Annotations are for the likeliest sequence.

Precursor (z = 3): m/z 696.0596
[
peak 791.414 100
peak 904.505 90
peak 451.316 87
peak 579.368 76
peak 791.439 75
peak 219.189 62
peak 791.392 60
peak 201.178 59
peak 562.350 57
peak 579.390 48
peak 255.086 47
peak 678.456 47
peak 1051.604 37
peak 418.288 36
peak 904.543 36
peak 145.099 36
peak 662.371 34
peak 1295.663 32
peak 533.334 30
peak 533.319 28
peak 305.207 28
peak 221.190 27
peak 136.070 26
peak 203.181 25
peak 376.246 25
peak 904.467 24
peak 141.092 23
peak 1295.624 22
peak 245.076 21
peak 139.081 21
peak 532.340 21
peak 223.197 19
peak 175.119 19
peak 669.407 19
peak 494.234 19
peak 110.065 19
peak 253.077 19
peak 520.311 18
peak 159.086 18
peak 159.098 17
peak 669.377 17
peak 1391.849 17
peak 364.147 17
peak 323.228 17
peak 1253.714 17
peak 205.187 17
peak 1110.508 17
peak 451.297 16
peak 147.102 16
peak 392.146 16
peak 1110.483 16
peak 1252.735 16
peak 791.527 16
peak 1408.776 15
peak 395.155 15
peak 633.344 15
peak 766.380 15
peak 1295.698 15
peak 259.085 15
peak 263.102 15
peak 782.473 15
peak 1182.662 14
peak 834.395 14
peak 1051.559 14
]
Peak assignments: 451.316 [y1 +K[iTRAQ8plex]], 579.368 [y2 +Q], 678.456 [y3 +V], 791.527 [y4 +L], 1182.662 [y7 +FN[Deamidated]E], 533.319 [b2 +[iTRAQ8plex]-LD], 662.371 [b3 +E], 791.414 [b4 +E], 904.505 [b5 +I], 1051.559 [b6 +F], 1295.624 [b8 +N[Deamidated]E], 562.350 [y2-NH3], 392.146 [int. FN[Deamidated]E]
Peptide call: [iTRAQ8plex]-LDEEIFN[Deamidated]ELVQK[iTRAQ8plex] (strong, 95%)
Modified residues: an iTRAQ 8-plex tag on the N-terminus, deamidation on N7 and an iTRAQ 8-plex tag on K12; Chemical formula: C80[13C]14H152N20[15N]2O30; Matched intensity: 32%; Bonds covered: 9 of 11; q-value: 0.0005; Taxon: Arachis hypogaea

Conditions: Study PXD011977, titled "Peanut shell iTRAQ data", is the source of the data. The sample analysed here came from Arachis hypogaea. Sample details: run type: fraction series; material: shell; extract: high-pH reversed-phase peptide fraction; itraq channels: mixed treatment conditions. The digesting enzyme was trypsin. These spectra were measured on TripleTOF 5600.